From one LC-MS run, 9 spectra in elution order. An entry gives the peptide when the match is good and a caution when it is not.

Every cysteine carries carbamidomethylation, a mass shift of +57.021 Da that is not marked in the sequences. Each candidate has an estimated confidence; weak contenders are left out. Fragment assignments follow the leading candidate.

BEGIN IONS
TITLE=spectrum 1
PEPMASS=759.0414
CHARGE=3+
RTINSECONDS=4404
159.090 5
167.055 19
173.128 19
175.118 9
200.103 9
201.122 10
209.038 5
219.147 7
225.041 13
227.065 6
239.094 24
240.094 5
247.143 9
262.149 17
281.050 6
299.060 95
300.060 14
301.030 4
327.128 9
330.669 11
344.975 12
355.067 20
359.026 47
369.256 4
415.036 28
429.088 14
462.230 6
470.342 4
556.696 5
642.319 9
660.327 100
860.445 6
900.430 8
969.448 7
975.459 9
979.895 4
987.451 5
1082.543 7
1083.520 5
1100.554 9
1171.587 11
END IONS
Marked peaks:
660.327,y6
173.128,a2
262.149,y2
330.669,y6 2+
1171.587,b11
201.122,b2
975.459,y9
175.118,y1
1100.554,b10
642.319,y6-H2O
900.430,b8
1082.543,b10-H2O
969.448,b9-H2O
462.230,y4
860.445,y8
987.451,b9
159.090,Imm-W
Rank 1: SLGAWHTFSLAQDTVPTAESR at M+1
Confidence: 0.99
Elemental formula: C100H152N28O33
Share of listed intensity explained: 40%
Protein match: Putative Tn7-like transposition protein D (NITMOv2_0116, A0A0K2G6F8)
Species: Nitrospira moscoviensis

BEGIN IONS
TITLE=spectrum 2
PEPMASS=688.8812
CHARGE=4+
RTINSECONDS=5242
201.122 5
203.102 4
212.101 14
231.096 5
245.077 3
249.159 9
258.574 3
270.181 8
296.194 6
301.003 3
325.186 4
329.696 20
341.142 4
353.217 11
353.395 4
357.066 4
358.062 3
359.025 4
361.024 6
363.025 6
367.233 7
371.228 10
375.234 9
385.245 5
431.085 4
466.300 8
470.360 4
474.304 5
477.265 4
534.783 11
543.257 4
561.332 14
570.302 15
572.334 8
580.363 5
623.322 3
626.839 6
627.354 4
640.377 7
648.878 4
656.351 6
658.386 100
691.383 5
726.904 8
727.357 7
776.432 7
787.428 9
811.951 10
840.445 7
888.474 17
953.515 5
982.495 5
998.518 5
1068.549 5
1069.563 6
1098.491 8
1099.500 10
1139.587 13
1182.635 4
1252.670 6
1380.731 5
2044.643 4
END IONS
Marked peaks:
658.386,y6
329.696,y6 2+
888.474,y8
561.332,y5
212.101,int PN
353.217,b4-H2O
811.951,b16 2+
371.228,b4
787.428,y7
375.234,y3
270.181,b3
466.300,b5-H2O
776.432,b15 2+
640.377,y6-H2O
474.304,y4
201.122,int VT
231.096,int TE
998.518,y9-H2O
325.186,int LPN
1182.635,y11-H2O
203.102,int TE-CO
Rank 1: AVVTLPNVAHHAILDALQTEPSVSLR at M+1
Confidence: 0.90
Elemental formula: C122H203N35O37
Share of listed intensity explained: 54%
Protein match: Putative 2-octaprenyl-3-methyl-6-methoxy-1, 4-benzoquinol hydroxylase (NITMOv2_2393, A0A0K2GCY0)
Species: Nitrospira moscoviensis

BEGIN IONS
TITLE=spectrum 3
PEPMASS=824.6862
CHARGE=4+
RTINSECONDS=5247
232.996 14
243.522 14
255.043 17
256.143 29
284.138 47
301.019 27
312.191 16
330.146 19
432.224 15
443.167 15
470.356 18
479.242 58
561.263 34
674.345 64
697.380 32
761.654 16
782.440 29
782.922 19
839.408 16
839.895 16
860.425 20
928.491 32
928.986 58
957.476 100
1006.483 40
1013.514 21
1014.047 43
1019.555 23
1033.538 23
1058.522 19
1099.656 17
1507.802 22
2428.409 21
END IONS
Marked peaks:
957.476,y8
674.345,y6
479.242,y8 2+
561.263,y5
782.440,b15 2+
860.425,y7
1058.522,y9
312.191,int IPT
432.224,y4
Rank 1: AVPLSPPRPIPTAHELGYEPLTPWIEAGER at M+2
Confidence: 0.60

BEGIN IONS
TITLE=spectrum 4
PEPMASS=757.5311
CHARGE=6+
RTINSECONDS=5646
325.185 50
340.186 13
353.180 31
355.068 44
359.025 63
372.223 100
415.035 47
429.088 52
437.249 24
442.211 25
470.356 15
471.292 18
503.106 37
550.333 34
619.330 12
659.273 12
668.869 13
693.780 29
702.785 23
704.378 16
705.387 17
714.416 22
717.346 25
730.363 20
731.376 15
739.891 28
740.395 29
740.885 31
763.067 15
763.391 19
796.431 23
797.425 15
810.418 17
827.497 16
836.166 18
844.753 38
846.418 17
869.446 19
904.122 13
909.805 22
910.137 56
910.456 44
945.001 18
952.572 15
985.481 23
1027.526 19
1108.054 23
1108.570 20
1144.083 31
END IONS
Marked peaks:
372.223,y4
910.137,y25 3+ M+1
325.185,int VPAG
693.780,b11-H2O 2+
442.211,int PVMN
702.785,b11 2+
714.416,y7
909.805,y25 3+
471.292,y5
945.001,y18 2+
810.418,y15 2+
827.497,y8
659.273,b10 2+
Rank 1: LQCDQHEFMQSFFLPVMNPHYAVVKEDGSFEIKDVPAGK at M+2
Confidence: 0.55

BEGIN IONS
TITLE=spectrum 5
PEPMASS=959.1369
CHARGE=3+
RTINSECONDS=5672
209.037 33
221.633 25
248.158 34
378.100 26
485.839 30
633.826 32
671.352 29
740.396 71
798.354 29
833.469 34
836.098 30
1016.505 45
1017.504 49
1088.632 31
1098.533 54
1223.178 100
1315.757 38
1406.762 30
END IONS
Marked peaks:
740.396,y6
1098.533,b11
1017.504,y8 M+1
1016.505,y8
248.158,y2
633.826,y10 2+
Rank 1: LSVSDTGHGMLPDVQAHIFEPFFTTK at M+1
Confidence: 0.55

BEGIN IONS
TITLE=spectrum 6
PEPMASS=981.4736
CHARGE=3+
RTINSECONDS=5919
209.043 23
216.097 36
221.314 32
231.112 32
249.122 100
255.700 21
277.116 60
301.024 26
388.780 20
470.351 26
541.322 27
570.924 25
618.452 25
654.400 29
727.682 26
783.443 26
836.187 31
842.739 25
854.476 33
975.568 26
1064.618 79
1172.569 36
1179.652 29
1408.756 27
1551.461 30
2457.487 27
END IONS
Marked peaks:
249.122,a2
1064.618,y9
277.116,b2
216.097,int SQ
1172.569,y20 2+
854.476,y7
654.400,y5
541.322,y4
783.443,y6
Rank 1: EFFSSSQLSQFMDQTNPLAEITHKR at M+1
Confidence: 0.85
Elemental formula: C129H197N35O42S
Share of listed intensity explained: 49%
Protein match: DNA-directed RNA polymerase subunit beta (rpoB, A0A0K2GAJ6)
Species: Nitrospira moscoviensis

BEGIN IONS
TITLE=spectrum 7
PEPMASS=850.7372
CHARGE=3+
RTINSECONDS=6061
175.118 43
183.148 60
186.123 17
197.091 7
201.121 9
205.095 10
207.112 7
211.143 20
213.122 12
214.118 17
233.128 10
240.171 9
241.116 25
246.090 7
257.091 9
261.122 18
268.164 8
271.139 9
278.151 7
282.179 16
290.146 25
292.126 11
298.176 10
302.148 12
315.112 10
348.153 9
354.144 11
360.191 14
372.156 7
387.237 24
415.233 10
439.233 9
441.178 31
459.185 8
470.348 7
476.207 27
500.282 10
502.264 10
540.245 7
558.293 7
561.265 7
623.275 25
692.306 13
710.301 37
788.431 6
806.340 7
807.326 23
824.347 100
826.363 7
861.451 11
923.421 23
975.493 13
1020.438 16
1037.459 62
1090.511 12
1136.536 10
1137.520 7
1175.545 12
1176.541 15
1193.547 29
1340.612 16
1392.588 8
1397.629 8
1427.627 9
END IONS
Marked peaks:
824.347,y7
1037.459,y9
183.148,int PI-CO
175.118,y1
710.301,y6
1193.547,y11
476.207,y4
290.146,y2
623.275,y5
387.237,a4
923.421,y8
807.326,y7-NH3
211.143,int PI
261.122,int PY
186.123,int VN-CO
214.118,int VN
1020.438,y9-NH3
1340.612,y12
1176.541,y11-NH3
360.191,int PYV
692.306,y6-H2O
975.493,b9
302.148,b3
1175.545,y11-H2O
292.126,int SFG
861.451,b8
415.233,b4
298.176,int PIS
1136.536,y10
205.095,b2
233.128,int PY-CO
502.264,b5
348.153,int SPY
1427.627,y13
201.121,int IS
271.139,int GVN
459.185,y4-NH3
268.164,int GPI
806.340,y7-H2O
558.293,int PISPY
Rank 1: FGPISPYVNM(+15.99)SFGVNVNSFGEDR at M+1
Confidence: 0.90
Elemental formula: C114H165N29O36S
Share of listed intensity explained: 77%
Protein match: Outer membrane protein beta-barrel domain-containing protein (NITMOv2_0306, A0A0K2G798)
Species: Nitrospira moscoviensis

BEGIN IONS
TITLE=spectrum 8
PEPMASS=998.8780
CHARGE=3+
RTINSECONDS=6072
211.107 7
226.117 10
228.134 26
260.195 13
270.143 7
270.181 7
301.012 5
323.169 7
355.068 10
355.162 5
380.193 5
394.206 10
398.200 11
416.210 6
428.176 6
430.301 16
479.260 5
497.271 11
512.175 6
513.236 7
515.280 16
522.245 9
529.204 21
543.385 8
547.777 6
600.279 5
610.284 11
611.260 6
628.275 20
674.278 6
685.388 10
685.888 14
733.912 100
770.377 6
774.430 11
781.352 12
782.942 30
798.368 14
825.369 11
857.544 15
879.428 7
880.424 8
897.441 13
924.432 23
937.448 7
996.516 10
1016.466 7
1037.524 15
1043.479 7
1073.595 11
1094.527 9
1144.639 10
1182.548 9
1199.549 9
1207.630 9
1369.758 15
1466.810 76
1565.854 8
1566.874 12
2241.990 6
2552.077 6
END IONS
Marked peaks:
733.912,y14 2+
1466.810,y14
228.134,b2
924.432,b9-CH4SO
515.280,b5
430.301,y4
857.544,y8
1369.758,y13
685.888,y13 2+ M+1
260.195,y2
398.200,b4-H2O
497.271,b5-H2O
774.430,y15-H2O 2+
610.284,int PPQATD
685.388,y13 2+
226.117,int PQ
394.206,int PPQA
1144.639,y11
543.385,y5
270.181,int VGL
211.107,b2-NH3
323.169,int PPQ
416.210,b4
Rank 1: VQSTVPDM(+15.99)NAVGLVVPPQATDSQVIGLLK at M+2
Confidence: 0.85
Lower-ranked matches: VQSTVPDM(+15.99)N(+0.98)AVGLVVPPQATDSQVIGLLK at M+1 - 0.05
The 1 Da shift has two readings: isotope or deamidation.
Elemental formula: C131H222N34O43S
Share of listed intensity explained: 55%
Protein match: Uncharacterized protein (NITMOv2_1109, A0A0K2G9C6)
Species: Nitrospira moscoviensis

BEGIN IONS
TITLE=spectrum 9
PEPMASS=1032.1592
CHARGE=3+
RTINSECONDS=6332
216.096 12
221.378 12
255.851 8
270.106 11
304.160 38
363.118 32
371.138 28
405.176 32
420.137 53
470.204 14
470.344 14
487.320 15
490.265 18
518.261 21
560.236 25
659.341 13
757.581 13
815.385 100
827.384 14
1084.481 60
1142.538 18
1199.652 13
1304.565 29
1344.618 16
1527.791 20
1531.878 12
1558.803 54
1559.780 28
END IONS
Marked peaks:
815.385,b8
1084.481,y10
304.160,y2
405.176,b4
1304.565,y12
518.261,b5
490.265,a5
1344.618,b13
270.106,int PGD
Rank 1: AEFGIPAEFDPVAM(+15.99)IAIGYPGDPADLDER at M+2
Confidence: 0.60

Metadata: The sample derives from Nitrospira moscoviensis. Experimental condition: run type: fraction series; strain: M-1; genome: NZ_CP011801.1; material: cells; medium: NOB mineral salts medium with nitrite; setting: membrane bioreactor, steady state; extract: soluble protein fraction, high pH reversed-phase fractionated; fraction: high pH fraction 7. The enzyme used for digestion was trypsin. MS used: Q Exactive.